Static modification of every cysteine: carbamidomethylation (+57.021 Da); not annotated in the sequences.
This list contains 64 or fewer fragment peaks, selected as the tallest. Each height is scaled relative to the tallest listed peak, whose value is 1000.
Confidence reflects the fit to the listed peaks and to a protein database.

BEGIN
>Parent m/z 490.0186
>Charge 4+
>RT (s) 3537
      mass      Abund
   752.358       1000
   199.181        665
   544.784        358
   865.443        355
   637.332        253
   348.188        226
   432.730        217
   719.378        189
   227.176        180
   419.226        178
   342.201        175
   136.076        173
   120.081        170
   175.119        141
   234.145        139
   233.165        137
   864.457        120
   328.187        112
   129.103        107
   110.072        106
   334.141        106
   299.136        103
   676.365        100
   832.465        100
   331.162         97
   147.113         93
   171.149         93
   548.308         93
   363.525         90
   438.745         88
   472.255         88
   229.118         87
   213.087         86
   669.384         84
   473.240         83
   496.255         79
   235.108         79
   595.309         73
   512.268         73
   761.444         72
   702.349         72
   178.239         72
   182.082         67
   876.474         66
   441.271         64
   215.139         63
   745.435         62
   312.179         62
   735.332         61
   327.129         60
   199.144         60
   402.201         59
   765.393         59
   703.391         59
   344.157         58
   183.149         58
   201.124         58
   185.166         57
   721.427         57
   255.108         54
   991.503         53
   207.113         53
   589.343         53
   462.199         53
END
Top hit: VVEIIDVTPDSIQHVHR 0.99
Formula: C86H141N25O27; Calculated mass: 1956.0429 Da; Matched intensity: 25%; Backbone bonds with an ion: 13 of 16; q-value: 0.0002; Measured neutral mass: 1956.045 Da
Ion assignments: 110.072 imm(H), 171.149 a2, 175.119 y1, 199.144 b2, 312.179 y2, 328.187 b3, 342.201 int. VEI, 363.525 y9+++, 438.745 y7++, 441.271 b4, 496.255 y8++, 544.784 y9++, 548.308 y4, 595.309 y10++, 669.384 b6, 676.365 y5, 702.349 y12++, 765.393 b14-NH3++, 876.474 y7, 991.503 y8

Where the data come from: The sample material stems from Moorella thermoacetica ATCC 39073. The sample was digested using trypsin. MS2 spectra: HCD, acquired on Orbitrap Fusion Lumos.